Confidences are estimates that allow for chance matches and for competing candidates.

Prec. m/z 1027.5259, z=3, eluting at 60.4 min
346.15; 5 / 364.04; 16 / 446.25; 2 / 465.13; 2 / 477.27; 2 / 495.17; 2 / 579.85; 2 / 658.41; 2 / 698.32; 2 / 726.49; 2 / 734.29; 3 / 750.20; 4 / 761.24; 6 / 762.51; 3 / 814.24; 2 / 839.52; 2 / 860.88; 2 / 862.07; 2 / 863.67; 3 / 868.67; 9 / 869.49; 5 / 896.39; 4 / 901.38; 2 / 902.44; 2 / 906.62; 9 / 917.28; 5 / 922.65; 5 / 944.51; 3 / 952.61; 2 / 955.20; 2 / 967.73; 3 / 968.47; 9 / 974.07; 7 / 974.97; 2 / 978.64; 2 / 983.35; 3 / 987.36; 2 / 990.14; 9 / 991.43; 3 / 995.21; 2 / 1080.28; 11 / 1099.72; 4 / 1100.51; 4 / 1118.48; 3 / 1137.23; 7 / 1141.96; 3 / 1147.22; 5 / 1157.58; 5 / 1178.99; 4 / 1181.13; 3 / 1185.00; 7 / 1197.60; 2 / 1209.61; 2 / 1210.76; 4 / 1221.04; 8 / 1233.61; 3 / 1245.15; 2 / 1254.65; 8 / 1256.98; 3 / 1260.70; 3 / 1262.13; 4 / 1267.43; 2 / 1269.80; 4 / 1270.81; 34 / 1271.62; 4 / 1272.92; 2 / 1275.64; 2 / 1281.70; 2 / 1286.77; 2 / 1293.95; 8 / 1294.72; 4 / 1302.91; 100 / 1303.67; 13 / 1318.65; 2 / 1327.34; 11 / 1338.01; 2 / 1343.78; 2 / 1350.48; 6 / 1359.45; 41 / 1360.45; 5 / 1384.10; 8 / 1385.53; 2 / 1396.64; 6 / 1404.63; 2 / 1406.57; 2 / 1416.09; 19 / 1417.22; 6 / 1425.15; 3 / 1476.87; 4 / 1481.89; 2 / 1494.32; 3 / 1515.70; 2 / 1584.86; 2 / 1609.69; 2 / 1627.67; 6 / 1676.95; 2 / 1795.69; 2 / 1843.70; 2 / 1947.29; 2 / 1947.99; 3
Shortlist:
* IHILPSM[+15.9949]NPDGYEVAAAQGPNKPGYLVGR | very strong
PTMs: oxidation on M7
Calculated mass: 3079.5549 Da
Precursor mass error: +0.3 ppm
Bond coverage: 9 of 28
From protein: Carboxypeptidase N catalytic chain (CPN1, P15169)
Taxon: Homo sapiens
Neutral mass: 3079.556 Da
Order taken from the database: I1-I3, P5-N8, P9-D10, G11-A17, P20-K22, P23-V27, G28-R29
Interpreted peaks: {"y7": 761.24, "y10": 1100.51, "y11": 1157.58, "y19++": 974.07, "y21++": 1080.28, "y25++": 1302.91, "y25+++": 868.67, "y26++": 1359.45, "y26+++": 906.62, "b3": 364.04, "b17": 1795.69, "b27++": 1425.15, "b3-H2O": 346.15, "y27++ or b27-H2O++": 1416.09}

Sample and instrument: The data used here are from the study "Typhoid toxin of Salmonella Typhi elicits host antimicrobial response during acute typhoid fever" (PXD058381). Sample species: Homo sapiens. Experimental condition: material: blood plasma, immunodepleted of 14 abundant proteins. Proteins were digested with trypsin. The mass spectrometer used was LTQ Orbitrap Elite, with CID as the fragmentation method. Low-resolution MS/MS; allow 0.5 m/z on fragment masses.